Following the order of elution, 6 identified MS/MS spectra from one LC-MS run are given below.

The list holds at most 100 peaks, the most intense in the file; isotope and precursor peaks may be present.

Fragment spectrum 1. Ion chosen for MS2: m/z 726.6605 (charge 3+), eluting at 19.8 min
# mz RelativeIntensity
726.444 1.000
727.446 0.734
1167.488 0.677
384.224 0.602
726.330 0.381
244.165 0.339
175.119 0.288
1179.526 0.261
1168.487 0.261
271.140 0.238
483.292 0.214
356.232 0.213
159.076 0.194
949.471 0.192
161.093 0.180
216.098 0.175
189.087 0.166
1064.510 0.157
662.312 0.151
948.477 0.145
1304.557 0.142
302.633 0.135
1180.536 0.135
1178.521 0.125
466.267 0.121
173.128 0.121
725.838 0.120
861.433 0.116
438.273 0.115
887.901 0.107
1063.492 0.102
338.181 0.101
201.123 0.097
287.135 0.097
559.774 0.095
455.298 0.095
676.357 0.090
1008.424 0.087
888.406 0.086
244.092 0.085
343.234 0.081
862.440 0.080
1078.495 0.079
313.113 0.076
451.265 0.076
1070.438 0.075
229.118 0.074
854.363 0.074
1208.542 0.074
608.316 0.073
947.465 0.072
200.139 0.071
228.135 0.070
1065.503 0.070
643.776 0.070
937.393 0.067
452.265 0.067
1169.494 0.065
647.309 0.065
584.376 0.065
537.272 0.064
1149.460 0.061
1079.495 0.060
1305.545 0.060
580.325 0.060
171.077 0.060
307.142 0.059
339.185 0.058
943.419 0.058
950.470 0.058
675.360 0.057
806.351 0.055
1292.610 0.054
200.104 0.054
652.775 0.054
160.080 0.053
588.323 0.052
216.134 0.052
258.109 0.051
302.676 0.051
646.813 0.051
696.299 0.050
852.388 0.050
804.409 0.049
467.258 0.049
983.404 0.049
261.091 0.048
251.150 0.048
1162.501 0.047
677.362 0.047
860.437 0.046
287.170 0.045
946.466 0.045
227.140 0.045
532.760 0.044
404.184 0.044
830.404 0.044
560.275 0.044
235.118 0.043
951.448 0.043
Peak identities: y1 +R (175.12), y5 (696.30), y7 +SA (854.36), y8 +E (983.40), y9 +S (1070.44), y10 +P (1167.49), y11 +H (1304.56), y11^2+ (652.78), y15^2+ (852.39), b2 +TS (189.09), b4 +SQ (404.18), b17^2+ (887.90), y10-H2O (1149.46), y11-H2O^2+ (643.78), y17-NH3^2+ (943.42), b2-H2O (171.08), b3-H2O (258.11), b12-NH3 (1178.52), a2 (161.09), int. QAA (271.14), int. SQA (287.14), b17^2+ isotope (888.41), y10 isotope (1168.49), y10 2nd isotope (1169.49)
Top hit: TSSQAANTLHPSESAYENDR 99%
Calculated monoisotopic mass: 2176.9621 Da
Matched intensity: 26%
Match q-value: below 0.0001

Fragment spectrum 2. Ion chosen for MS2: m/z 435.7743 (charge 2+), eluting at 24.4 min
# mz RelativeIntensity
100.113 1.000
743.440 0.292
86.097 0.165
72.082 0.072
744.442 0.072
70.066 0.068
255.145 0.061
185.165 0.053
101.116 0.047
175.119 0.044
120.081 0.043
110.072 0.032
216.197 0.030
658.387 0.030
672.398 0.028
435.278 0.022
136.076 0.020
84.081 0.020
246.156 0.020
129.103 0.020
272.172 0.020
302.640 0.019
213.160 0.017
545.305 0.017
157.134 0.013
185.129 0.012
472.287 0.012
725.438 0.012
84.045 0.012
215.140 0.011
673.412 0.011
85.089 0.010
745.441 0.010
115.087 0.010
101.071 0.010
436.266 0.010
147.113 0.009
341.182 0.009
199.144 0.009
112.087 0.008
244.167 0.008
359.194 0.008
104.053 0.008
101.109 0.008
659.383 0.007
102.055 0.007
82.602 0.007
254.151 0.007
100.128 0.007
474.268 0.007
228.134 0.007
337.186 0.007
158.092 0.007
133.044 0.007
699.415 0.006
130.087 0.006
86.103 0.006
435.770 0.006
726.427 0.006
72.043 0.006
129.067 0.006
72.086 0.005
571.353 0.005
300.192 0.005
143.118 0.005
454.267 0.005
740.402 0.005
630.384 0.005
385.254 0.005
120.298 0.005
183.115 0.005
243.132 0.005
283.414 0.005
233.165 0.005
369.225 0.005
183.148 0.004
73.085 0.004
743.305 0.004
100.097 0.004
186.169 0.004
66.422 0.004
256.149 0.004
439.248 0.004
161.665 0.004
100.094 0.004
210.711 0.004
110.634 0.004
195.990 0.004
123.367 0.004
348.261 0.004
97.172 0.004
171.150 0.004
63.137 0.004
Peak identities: y1 +R (175.12), y2 +A (246.16), y4 +VE (474.27), y5 +A (545.31), y6 +L (658.39), b2 +VI (213.16), y1-NH3 (158.09), a2 (185.17), imm V (72.08), imm E-H2O (84.05), imm L/I (86.10), imm E (102.06), imm R-NH3 (112.09), imm V isotope (73.09), a2 isotope (186.17)
Top hit: VILAVEAR 99%
Calculated monoisotopic mass: 869.5335 Da
Matched intensity: 18%
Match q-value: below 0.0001

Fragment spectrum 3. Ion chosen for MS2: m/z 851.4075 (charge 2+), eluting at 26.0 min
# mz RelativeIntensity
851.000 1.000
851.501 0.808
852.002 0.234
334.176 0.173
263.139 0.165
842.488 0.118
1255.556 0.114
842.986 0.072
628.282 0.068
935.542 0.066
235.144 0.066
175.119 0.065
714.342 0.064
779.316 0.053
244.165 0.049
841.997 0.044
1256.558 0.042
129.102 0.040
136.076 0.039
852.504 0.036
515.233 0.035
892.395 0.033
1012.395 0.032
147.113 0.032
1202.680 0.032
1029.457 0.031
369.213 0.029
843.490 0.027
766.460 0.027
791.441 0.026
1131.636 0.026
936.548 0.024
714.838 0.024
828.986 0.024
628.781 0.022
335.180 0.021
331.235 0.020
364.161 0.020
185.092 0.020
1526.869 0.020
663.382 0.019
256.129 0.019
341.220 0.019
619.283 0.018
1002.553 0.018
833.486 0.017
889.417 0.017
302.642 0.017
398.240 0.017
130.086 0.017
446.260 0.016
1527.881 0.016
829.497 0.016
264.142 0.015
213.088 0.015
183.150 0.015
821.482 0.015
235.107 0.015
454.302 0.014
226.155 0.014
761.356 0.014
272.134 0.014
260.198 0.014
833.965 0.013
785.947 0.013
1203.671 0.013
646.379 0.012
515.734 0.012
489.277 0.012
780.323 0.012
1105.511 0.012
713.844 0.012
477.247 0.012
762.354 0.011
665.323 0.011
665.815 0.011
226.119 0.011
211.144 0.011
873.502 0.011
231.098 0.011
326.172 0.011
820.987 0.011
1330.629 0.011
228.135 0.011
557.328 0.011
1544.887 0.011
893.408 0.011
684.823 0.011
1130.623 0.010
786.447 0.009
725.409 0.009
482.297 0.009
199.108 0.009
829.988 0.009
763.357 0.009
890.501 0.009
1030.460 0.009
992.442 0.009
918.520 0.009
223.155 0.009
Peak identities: y1 +K (147.11), y2 +P (244.17), y5 +TC[Carbamidomethyl]N (619.28), y6 +C[Carbamidomethyl] (779.32), y7 +I (892.40), y8 +H (1029.46), y8^2+ (515.23), y10 +PE (1255.56), y10^2+ (628.28), y11^2+ +L (684.82), b2 +VY (263.14), b3 +A (334.18), y1-H2O (129.10), y1-NH3 (130.09), y2-H2O (226.16), a2 (235.14), int. PEH (364.16), int. LPEH (477.25), imm Y (136.08), b2 isotope (264.14), b3 isotope (335.18), y8^2+ isotope (515.73), y10^2+ isotope (628.78), y6 isotope (780.32), y8 isotope (1030.46), y10 isotope (1256.56)
Top hit: VYALPEHIC[Carbamidomethyl]TC[Carbamidomethyl]NPK 99%
Calculated monoisotopic mass: 1700.8014 Da
Matched intensity: 24%
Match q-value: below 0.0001

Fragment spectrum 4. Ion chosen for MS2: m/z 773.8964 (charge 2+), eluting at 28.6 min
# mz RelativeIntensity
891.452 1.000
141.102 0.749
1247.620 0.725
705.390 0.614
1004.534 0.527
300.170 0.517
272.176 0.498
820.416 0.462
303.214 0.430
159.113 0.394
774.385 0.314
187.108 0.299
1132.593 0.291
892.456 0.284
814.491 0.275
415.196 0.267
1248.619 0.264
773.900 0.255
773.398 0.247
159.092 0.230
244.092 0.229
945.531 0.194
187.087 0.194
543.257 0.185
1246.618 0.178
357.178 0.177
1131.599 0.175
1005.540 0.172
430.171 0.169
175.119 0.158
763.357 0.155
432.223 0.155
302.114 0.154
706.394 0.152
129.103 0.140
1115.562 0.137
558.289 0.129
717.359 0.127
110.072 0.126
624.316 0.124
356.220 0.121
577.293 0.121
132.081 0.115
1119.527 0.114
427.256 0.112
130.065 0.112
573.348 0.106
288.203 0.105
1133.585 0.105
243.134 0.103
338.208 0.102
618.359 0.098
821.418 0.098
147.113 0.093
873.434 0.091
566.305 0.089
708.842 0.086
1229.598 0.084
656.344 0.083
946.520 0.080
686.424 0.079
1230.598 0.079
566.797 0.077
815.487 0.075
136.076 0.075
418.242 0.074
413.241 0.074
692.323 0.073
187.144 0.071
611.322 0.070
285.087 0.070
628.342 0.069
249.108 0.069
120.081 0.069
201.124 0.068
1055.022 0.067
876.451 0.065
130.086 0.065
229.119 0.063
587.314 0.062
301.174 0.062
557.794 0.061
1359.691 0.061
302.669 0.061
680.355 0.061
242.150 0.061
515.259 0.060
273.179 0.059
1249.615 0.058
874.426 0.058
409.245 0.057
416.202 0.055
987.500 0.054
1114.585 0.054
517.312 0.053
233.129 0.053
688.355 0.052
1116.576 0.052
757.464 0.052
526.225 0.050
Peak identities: y1 +K (147.11), y2 +R (303.21), y3 +D (418.24), y4 +V (517.31), y5 +T (618.36), y6 +S (705.39), y7 +D (820.42), y8 +A (891.45), y9 +L (1004.53), y10 +Q (1132.59), y10^2+ (566.80), y11 +D (1247.62), y11^2+ (624.32), y12^2+ +W (717.36), b2 +LW (300.17), b3 +D (415.20), b4 +Q (543.26), b5 +L (656.34), y1-H2O (129.10), y1-NH3 (130.09), y6-NH3 (688.36), y8-H2O (873.43), y8-NH3 (874.43), y9-NH3 (987.50), y10-H2O (1114.59), y10-NH3 (1115.56), y10-H2O^2+ (557.79), y10-NH3^2+ (558.29), y11-H2O (1229.60), y12-NH3^2+ (708.84), b4-NH3 (526.23), b12-NH3^2+ (692.32), a2 (272.18), a4 (515.26), a5 (628.34), precursor^2+ (773.90), int. TV (201.12), int. QL (242.15), int. DQ (244.09), int. WD (302.11), int. DQL (357.18), int. WDQ (430.17), imm W (159.09), a2 isotope (273.18), b2 isotope (301.17), b3 isotope (416.20), y6 isotope (706.39), y7 isotope (821.42), y8 isotope (892.46), y9 isotope (1005.54), y11-H2O isotope (1230.60), y11 isotope (1248.62), y11 2nd isotope (1249.62)
Top hit: LWDQLADSTVDRK 99%
Calculated monoisotopic mass: 1545.7787 Da
Matched intensity: 62%
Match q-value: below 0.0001

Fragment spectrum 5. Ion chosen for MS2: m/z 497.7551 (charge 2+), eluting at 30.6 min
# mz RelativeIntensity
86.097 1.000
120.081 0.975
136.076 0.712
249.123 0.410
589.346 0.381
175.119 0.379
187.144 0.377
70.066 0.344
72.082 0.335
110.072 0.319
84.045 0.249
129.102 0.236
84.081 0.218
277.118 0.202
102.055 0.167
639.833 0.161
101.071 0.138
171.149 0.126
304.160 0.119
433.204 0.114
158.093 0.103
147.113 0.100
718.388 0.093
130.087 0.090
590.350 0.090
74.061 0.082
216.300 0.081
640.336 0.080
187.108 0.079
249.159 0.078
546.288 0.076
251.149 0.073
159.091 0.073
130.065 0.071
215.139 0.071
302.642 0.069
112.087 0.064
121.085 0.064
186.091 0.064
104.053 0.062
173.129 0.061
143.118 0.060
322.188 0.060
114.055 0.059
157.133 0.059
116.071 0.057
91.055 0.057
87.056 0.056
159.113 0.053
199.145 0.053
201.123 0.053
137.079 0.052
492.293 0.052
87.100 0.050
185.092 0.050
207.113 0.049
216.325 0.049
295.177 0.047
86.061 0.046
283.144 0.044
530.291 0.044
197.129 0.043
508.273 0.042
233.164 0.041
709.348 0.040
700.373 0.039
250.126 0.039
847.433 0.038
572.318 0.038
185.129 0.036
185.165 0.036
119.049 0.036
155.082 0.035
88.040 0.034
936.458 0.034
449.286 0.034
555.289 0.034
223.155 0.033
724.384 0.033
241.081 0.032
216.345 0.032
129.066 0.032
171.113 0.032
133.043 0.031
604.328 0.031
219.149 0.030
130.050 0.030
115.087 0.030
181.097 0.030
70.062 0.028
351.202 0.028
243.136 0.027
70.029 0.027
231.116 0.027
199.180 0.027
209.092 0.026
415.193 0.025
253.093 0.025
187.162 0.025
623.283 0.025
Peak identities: y1 +R (175.12), y2 +F (322.19), y4 +GL (492.29), y5 +P (589.35), y5^2+ (295.18), y6 +E (718.39), y7 +E (847.43), b2 +FE (277.12), y1-NH3 (158.09), y5-NH3 (572.32), y6-H2O (700.37), a2 (249.12), imm P (70.07), imm E-H2O (84.05), imm L/I (86.10), imm E (102.06), imm R-NH3 (112.09), imm F (120.08), imm L/I isotope (87.10), imm F isotope (121.09), a2 isotope (250.13), y5 isotope (590.35)
Top hit: FEEPGLFR 99%
Calculated monoisotopic mass: 993.4920 Da
Matched intensity: 45%
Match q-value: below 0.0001

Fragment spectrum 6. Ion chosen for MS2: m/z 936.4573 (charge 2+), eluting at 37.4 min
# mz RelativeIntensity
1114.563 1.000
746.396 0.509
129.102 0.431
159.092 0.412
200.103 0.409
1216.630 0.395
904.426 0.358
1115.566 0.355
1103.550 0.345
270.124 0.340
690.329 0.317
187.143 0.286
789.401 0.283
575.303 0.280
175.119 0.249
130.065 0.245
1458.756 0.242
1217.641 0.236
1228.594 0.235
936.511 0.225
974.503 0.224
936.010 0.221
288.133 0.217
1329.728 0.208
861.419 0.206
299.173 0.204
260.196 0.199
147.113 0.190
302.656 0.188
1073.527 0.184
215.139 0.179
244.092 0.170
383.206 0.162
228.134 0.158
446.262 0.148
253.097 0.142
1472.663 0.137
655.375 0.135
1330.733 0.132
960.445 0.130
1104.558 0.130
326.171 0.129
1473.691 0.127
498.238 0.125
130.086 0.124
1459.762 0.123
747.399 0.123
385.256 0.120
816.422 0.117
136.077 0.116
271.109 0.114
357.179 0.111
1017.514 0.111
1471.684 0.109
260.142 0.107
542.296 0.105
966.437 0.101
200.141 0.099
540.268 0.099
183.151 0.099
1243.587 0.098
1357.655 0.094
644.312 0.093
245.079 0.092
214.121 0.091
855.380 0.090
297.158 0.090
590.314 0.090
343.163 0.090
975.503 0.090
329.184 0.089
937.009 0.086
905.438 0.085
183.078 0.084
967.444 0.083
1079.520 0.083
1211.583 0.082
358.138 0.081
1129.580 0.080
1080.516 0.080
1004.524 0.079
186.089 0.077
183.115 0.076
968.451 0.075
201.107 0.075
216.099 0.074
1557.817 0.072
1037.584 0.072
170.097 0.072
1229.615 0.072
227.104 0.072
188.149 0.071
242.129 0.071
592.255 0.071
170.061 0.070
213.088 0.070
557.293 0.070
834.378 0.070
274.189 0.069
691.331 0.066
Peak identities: y1 +K (147.11), y2 +L (260.20), y4 +GE (446.26), y5 +E (575.30), y6 +D (690.33), y7 +V (789.40), y8 +D (904.43), y9 +I (1017.51), y10 +P (1114.56), y11 +N (1228.59), y12 +E (1357.66), y13 +N (1471.68), b2 +WT (288.13), b5 +LNE (644.31), y1-H2O (129.10), y1-NH3 (130.09), y5-H2O (557.29), y11-NH3 (1211.58), b2-H2O (270.12), b3-H2O (383.21), b4-NH3 (498.24), a2 (260.14), int. PID (326.17), int. TLN (329.18), int. LNE (357.18), int. NEN (358.14), int. PIDVD (540.27), imm W (159.09), y6 isotope (691.33), y8 isotope (905.44), y10 isotope (1115.57)
Top hit: WTLNENPIDVDEGELK 99%
Calculated monoisotopic mass: 1870.8949 Da
Matched intensity: 40%
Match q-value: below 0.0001

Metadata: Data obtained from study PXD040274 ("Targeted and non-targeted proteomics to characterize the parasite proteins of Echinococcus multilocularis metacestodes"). The biological source of the sample is Echinococcus multilocularis. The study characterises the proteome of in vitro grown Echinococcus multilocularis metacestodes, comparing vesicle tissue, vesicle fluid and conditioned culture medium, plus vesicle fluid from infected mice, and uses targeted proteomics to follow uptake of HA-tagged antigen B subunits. Sample details: material: metacestode vesicle tissue; method: nanoLC C18, Q Exactive, data-dependent label-free. Digest: trypsin. Spectra were acquired by HCD fragmentation.